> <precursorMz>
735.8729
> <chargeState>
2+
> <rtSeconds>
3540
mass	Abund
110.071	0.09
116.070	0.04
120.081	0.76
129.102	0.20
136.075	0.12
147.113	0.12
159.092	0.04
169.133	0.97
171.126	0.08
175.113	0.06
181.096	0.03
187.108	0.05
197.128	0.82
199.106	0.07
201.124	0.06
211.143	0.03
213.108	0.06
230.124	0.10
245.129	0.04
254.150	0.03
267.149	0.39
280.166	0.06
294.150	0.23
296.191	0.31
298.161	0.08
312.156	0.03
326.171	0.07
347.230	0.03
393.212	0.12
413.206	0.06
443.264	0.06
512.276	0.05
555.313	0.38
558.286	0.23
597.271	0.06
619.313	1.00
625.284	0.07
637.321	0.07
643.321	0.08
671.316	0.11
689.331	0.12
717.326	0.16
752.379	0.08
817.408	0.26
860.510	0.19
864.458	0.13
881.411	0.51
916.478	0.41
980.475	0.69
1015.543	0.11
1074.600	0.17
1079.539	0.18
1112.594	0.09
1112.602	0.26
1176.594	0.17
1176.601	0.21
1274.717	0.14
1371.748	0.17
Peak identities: 147.113: y1 +K; 294.150: y2 +M[Oxidation]; 393.212: y3 +V; 619.313: y5 +PE; 881.411: y7 +FD; 980.475: y8 +V; 1079.539: y9 +V; 1176.594: y10 +P; 129.102: y1-H2O; 555.313: y5-CH4SO; 817.408: y7-CH4SO; 916.478: y8-CH4SO; 1015.543: y9-CH4SO; 1112.594: y10-CH4SO; 267.149: a2; 326.171: PEV internal; 443.264: FPVV internal; 120.081: immonium F
Sequences that fit:
- FFPVVFDPEVM[Oxidation]K 0.99
Formula: C72H103N13O18S
Precursor error: +3.2 ppm
Matched intensity: 51%
Cleavages seen: 8 of 11
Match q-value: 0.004
Stretches of unproven order: F6-D7, P8-E9

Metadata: Peptides were produced with trypsin as the protease.